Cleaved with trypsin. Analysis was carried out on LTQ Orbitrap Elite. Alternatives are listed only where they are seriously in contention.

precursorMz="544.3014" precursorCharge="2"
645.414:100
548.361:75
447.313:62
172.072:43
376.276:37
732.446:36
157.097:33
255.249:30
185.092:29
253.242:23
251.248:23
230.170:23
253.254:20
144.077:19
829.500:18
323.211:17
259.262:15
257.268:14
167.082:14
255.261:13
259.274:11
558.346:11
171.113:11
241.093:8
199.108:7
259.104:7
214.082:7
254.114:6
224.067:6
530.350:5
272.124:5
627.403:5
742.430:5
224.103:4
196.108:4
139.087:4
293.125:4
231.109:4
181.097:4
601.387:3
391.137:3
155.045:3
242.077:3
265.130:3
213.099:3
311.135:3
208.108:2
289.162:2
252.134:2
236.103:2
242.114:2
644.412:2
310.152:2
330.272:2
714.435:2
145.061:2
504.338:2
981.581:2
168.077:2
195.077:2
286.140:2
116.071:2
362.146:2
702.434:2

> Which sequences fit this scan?
#1 GNSPGGIEK(tmt): 98%

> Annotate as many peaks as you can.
{"144.077": "a2", "155.045": "b2-17", "172.072": "b2", "224.103": "SPG-18 internal", "230.170": "intact tag", "231.109": "a3", "241.093": "b3-18", "242.077": "b3-17", "242.114": "SPG internal", "259.104": "b3", "376.276": "y1", "714.435": "y5-18", "732.446": "y5", "829.500": "y6"}

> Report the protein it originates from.
THD domain-containing protein (MGAL_10B066337, A0A8B6F0P1), residues 318 to 326.

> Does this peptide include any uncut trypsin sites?
None.

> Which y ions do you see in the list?
y1, y5 and y6.